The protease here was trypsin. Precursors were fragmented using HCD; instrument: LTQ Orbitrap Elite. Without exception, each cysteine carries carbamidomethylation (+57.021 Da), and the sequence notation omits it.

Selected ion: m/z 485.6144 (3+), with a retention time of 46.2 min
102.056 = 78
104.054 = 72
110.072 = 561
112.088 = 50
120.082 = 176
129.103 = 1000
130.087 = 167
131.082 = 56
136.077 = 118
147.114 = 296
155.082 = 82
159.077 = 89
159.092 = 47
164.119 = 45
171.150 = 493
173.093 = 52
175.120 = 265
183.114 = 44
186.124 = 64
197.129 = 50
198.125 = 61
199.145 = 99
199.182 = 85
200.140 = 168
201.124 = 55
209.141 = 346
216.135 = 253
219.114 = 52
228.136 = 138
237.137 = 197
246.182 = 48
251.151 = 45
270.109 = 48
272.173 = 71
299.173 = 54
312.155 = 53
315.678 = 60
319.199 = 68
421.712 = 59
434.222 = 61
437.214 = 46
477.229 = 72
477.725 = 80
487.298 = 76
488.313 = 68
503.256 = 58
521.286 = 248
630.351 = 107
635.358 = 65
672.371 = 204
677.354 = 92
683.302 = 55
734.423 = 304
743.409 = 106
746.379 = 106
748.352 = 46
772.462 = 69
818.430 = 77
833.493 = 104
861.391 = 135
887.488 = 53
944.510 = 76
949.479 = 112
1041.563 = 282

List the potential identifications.
VVSKPGN[Deamidated]ANVELVK
Est. probability: 90%
Other possibilities: VVSKPGNAN[Deamidated]VELVK 5%

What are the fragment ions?
* 147.11 = y1
* 246.18 = y2
* 488.31 = y4
* 772.46 = y7
* 887.49 = y8
* 944.51 = y9
* 1041.56 = y10
* 521.29 = y10(2+)
* 199.15 = b2
* 129.10 = y1-H2O
* 130.09 = y1-NH3
* 171.15 = a2
* 270.11 = internal PGN[Deamidated]
* 102.06 = imm. E